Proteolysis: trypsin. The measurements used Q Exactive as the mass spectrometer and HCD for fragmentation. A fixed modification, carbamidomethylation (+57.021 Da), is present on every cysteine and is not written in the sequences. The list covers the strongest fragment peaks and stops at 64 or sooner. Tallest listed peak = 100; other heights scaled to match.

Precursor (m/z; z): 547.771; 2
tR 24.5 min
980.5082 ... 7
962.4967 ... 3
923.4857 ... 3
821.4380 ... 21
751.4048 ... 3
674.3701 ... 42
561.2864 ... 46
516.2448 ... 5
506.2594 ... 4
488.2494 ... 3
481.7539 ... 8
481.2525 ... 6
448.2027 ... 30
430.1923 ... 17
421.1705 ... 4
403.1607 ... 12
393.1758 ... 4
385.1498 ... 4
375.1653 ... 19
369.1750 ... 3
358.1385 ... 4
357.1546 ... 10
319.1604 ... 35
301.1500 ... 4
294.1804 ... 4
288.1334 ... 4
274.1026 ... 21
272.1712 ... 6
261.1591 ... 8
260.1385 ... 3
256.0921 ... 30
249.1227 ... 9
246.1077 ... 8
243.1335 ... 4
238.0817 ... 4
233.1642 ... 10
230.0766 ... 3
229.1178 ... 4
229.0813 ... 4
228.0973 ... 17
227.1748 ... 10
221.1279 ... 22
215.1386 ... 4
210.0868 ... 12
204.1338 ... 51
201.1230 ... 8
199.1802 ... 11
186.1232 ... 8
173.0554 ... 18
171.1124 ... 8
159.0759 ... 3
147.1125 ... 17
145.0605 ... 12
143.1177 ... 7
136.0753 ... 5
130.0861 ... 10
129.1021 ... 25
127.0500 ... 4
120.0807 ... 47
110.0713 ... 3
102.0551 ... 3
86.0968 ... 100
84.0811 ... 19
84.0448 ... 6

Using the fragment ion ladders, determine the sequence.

The precursor ion at m/z 547.771 carries charge 2+, so its neutral mass is 1093.527 Da.

Stepping through the y ions from the C-terminus, beginning from water plus a proton (19.018):
y1 147.1125: +128.0947 = K
y2 204.1338: +57.0213 = G
y3 319.1604: +115.0266 = D
y4 448.2027: +129.0423 = E
y5 561.2864: +113.0837 = L/I
y6 674.3701: +113.0837 = L/I
y7 821.4380: +147.0679 = F
Subtracting the last y ion from MH+: 273.10 = a gap consistent with C(+57.02) + L/I, or S + W

b series from the N-terminal end, starting value H+ (1.007):
b2 173.0554: +172.0481 = a gap consistent with D + G
b3 274.1026: +101.0472 = T
b4 421.1705: +147.0679 = F

Reading, N- to C-terminus: <172.0481>TFLLEDGK (unresolved stretches are given as masses). I and L are not distinguished.

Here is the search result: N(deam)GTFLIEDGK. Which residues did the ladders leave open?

N(deam)G weighs 172.048, for the gap of 172.0481.
The peptide's calculated mass is 1093.529 Da.

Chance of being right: 98%
Labelled peaks: 84.0448 is imm(E-18), 84.0811 is imm(K-17), 86.0968 is imm(L/I), 102.0551 is imm(E), 120.0807 is imm(F), 129.1021 is y1-18, 130.0861 is y1-17, 145.0605 is a2, 147.1125 is y1, 159.0759 is internal GT, 173.0554 is b2, 186.1232 is y2-18, 199.1802 is internal LI-28, 204.1338 is y2, 215.1386 is internal IE-28, 221.1279 is internal TF-28, 227.1748 is internal LI, 233.1642 is internal FL-28, 243.1335 is internal IE, 246.1077 is a3, 249.1227 is internal TF, 256.0921 is b3-18, 261.1591 is internal FL, 274.1026 is b3, 301.1500 is y3-18, 319.1604 is y3, 393.1758 is a4, 403.1607 is b4-18, 421.1705 is b4, 430.1923 is y4-18, 448.2027 is y4, 481.2525 is y9-18^2, 516.2448 is b5-18, 561.2864 is y5, 674.3701 is y6, 821.4380 is y7